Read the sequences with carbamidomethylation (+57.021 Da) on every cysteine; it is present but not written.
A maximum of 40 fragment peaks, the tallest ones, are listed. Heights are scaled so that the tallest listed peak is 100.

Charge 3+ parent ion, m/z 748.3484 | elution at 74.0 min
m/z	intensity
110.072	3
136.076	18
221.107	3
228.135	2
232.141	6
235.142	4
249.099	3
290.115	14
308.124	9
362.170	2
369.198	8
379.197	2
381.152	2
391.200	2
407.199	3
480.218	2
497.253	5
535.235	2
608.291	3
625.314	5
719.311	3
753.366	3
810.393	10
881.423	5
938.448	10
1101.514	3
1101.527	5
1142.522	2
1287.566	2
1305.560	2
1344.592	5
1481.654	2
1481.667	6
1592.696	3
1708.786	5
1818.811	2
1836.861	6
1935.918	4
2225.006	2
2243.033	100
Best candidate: GSYVQVQHGGQ(deam)YGAGQQQHGR
Confidence in the match: 95%
Elemental formula: C94H139N33O32
Monoisotopic mass: 2242.0264 Da
Error: -1.3 ppm
Intensity explained: 89%
Order not fixed by the main ion series: G1-Y3, V6-Q7, G10-Q11, G20-R21
What each peak is:
110.072: immonium H
136.076: immonium Y
228.135: internal VQ
232.141: y2
290.115: b3-18
308.124: b3
369.198: y3
379.197: a4
381.152: internal HGGQ(deam)
407.199: b4
497.253: y4
608.291: y5-17
625.314: y5
753.366: y6
810.393: y7
881.423: y8
938.448: y9
1101.514: y10
1142.522: b11
1287.566: y12
1305.560: b12
1344.592: y13
1481.667: y14
1592.696: y15-17
1708.786: y16
1836.861: y17
1935.918: y18
2243.033: precursor

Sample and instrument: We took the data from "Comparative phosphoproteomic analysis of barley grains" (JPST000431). Recorded for this sample: organism: Hordeum vulgare; material: seed embryo; extract: phosphopeptide enrichment (HAMMOC). The digest was prepared with trypsin. Acquisition was done on TripleTOF 5600.